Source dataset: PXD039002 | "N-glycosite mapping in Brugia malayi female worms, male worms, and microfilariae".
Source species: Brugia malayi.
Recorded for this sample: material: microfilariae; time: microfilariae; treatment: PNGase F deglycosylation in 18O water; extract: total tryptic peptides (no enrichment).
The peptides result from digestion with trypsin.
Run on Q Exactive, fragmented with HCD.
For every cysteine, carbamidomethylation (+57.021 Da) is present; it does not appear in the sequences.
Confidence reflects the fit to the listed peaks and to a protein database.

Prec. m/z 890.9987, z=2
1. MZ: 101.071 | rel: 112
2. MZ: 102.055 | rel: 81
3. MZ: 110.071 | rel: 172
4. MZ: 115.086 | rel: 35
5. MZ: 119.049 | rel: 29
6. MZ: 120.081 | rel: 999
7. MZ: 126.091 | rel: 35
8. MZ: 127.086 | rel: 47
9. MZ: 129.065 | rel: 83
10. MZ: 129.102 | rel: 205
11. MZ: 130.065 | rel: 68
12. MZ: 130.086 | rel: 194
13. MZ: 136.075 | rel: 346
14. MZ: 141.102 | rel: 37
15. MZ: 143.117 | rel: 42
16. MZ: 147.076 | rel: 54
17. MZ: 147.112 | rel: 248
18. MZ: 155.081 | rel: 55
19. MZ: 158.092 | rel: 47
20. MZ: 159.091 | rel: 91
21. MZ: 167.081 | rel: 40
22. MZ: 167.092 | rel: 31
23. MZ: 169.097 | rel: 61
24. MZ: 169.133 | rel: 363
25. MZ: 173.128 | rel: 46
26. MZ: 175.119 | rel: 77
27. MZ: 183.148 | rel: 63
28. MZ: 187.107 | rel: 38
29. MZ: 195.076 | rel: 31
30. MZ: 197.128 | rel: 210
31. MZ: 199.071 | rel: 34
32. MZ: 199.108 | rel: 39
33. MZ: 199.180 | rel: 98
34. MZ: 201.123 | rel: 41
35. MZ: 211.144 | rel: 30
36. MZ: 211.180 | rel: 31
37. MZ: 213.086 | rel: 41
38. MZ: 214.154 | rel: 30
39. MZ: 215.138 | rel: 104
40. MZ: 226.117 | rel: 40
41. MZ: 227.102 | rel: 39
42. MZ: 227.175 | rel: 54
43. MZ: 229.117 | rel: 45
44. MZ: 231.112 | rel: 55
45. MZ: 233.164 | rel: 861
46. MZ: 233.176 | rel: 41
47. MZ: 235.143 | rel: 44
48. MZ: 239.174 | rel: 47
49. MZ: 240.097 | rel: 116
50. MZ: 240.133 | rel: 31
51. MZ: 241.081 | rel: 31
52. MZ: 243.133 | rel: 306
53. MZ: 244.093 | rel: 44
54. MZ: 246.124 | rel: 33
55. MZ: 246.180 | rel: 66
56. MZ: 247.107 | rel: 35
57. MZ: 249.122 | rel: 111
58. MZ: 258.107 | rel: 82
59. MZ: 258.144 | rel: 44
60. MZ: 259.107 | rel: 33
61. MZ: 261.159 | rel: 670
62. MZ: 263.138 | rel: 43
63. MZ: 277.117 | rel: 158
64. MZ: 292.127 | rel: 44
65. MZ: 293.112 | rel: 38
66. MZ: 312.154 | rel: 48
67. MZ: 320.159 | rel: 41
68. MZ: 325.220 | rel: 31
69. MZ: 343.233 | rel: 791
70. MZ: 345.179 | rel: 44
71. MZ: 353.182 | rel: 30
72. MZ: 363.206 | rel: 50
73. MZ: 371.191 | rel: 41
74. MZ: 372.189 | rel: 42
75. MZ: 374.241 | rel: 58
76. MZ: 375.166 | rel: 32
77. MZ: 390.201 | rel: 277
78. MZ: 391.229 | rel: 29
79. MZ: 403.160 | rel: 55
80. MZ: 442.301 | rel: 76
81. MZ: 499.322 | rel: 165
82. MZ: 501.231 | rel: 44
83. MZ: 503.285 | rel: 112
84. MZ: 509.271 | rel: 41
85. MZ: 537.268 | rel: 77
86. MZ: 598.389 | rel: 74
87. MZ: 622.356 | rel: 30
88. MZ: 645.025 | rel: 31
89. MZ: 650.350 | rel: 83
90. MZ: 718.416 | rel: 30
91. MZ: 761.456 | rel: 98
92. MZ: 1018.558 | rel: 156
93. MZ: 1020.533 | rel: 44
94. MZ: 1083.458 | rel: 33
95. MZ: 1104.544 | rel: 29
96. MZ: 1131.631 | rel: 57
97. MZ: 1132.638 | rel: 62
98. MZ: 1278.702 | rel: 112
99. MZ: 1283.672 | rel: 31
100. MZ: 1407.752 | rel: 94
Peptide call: IFIEFIEQYVGVPVK (0.99)
Molecular formula: C88H133N17O22 | Calculated mass: 1779.9811 Da | Mass error: +1.0 ppm | Explained intensity: 75% | Backbone bonds with an ion: 12 of 14 | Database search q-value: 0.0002 | Observed mass: 1779.983 Da
Identified fragments: 101.071 (immonium Q), 102.055 (immonium E), 120.081 (immonium F), 129.102 (y1-H2O), 130.086 (y1-NH3), 136.075 (immonium Y), 147.112 (y1), 169.133 (internal-VP-CO), 197.128 (internal-VP), 215.138 (internal-IE-CO), 233.164 (a2), 235.143 (internal-YV-CO), 240.097 (internal-EQ-H2O), 243.133 (internal-IE), 246.180 (y2), 249.122 (internal-EF-CO), 258.107 (internal-EQ), 259.107 (internal-EF-H2O), 261.159 (b2), 263.138 (internal-YV), 277.117 (internal-EF), 292.127 (internal-QY), 320.159 (internal-YVG), 325.220 (y3-H2O), 343.233 (y3), 353.182 (internal-IEQ-H2O), 371.191 (internal-IEQ), 372.189 (internal-FIE-H2O), 374.241 (b3), 390.201 (internal-FIE), 442.301 (y4), 499.322 (y5), 503.285 (b4), 537.268 (internal-FIEF), 598.389 (y6), 622.356 (a5), 650.350 (b5), 761.456 (y7), 1018.558 (y9), 1020.533 (b8), 1131.631 (y10), 1132.638 (y10 M+1), 1278.702 (y11), 1407.752 (y12)